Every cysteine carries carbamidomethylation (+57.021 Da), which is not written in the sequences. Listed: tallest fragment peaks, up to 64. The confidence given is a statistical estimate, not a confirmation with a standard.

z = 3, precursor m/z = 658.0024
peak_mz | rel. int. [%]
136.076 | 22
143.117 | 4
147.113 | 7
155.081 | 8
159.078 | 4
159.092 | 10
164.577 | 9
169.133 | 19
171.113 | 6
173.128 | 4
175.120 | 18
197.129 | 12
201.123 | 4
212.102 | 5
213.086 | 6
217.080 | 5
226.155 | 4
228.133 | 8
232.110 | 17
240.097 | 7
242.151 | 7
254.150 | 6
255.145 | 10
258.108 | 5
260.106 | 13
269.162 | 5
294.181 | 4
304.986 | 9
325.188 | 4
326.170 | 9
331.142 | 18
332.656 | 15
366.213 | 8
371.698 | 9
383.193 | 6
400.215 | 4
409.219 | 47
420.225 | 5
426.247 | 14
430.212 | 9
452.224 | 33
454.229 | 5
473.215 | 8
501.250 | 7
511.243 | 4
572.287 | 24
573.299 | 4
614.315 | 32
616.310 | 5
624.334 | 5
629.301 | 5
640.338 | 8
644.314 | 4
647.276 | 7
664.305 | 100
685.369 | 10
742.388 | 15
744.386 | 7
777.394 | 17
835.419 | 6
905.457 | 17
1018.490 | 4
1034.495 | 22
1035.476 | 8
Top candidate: CVAVAAIGPVEQLPDYNR (99%)
Theoretical neutral mass: 1970.9884 Da
Backbone bonds with an ion: 13 of 17
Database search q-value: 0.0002
Neutral mass: 1970.985 Da
Order not shown by the fragments: C1-V2, P9-V10, P14-D15, Y16-N17
Matched peaks: 136.076 [immonium Y], 143.117 [int VA-CO], 155.081 [int GP], 169.133 [int PV-CO], 171.113 [int VA], 175.120 [y1], 197.129 [int PV], 213.086 [int PD], 232.110 [a2], 240.097 [int EQ-H2O], 242.151 [int QL], 254.150 [int GPV], 258.108 [int EQ], 260.106 [b2], 326.170 [int PVE], 331.142 [b3], 332.656 [y5^2], 383.193 [int GPVE], 430.212 [b4], 452.224 [y3], 454.229 [int PVEQ], 501.250 [b5], 572.287 [b6], 644.314 [y11^2], 647.276 [y5-NH3], 664.305 [y5], 685.369 [b7], 742.388 [b8], 777.394 [y6], 905.457 [y7], 1034.495 [y8]

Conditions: The protein sample was treated with trypsin for digestion. Fragmentation was carried out by HCD, with Q Exactive HF-X as the instrument.